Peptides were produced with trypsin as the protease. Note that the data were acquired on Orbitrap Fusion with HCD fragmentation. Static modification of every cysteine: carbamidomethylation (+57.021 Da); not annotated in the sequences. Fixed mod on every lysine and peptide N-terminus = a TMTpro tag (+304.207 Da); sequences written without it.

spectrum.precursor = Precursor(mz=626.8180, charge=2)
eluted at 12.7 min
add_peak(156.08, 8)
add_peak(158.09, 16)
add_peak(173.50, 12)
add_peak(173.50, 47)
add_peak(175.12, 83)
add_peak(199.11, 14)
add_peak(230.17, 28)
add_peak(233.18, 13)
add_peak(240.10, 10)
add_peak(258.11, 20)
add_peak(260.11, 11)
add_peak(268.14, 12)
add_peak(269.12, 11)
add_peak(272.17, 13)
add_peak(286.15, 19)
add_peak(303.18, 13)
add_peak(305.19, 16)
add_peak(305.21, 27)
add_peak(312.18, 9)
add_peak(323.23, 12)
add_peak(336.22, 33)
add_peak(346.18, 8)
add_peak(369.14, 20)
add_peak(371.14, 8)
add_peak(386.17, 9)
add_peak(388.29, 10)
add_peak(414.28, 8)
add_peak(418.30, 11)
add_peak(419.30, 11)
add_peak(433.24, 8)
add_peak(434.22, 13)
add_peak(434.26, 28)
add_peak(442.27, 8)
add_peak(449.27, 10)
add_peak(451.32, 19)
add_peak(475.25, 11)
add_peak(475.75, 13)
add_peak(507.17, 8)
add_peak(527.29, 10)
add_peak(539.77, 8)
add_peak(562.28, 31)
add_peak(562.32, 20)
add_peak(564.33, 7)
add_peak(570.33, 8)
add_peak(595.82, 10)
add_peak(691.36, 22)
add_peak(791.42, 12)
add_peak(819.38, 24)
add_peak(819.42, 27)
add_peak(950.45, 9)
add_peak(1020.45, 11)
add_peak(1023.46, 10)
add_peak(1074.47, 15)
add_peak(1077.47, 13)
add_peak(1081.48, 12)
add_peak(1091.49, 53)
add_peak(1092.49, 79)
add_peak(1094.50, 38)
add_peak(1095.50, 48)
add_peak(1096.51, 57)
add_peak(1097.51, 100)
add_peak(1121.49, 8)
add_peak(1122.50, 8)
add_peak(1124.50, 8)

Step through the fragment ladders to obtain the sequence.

The precursor is at m/z 626.8180, its charge is 2+, and its neutral mass is 1251.621 Da.

y fragments, read from the C-terminus, starting with one water and one proton (19.018):
y1 175.12: +156.10 = R
y2 303.18: +128.06 = Q
y3 434.22: +131.04 = M
y4 562.28: +128.06 = Q
y6 819.38: +257.10 = possibly A + W, or C(+57.02) + P, or E + Q (order not shown)
Gap between the last y ion and the whole peptide (MH+): 433.25 = E with the terminal +304.21

The b ions, taken from the N-terminus, build up from a proton (1.007):
b1 434.26: +433.25 = E with the terminal +304.21
b2 562.32: +128.06 = Q
b3 691.36: +129.04 = E
b4 819.42: +128.06 = Q
b5 950.45: +131.03 = M
The last b ion falls 284.17 short of MH+ minus water, which corresponds to possibly Q + R (order not shown)

The spectrum is assigned to EQEQMQR, calculated mass 1251.620 Da.

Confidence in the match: 99%
Peak annotations: {"y1-NH3": 158.09, "y1": 175.12, "y2-NH3": 286.15, "y2": 303.18, "tag ion": 305.21, "internal QEQ": 386.17, "y3": 434.22, "b1": 434.26, "y4": 562.28, "b2": 562.32, "b3": 691.36, "a4": 791.42, "y6": 819.38, "b4": 819.42, "b5": 950.45}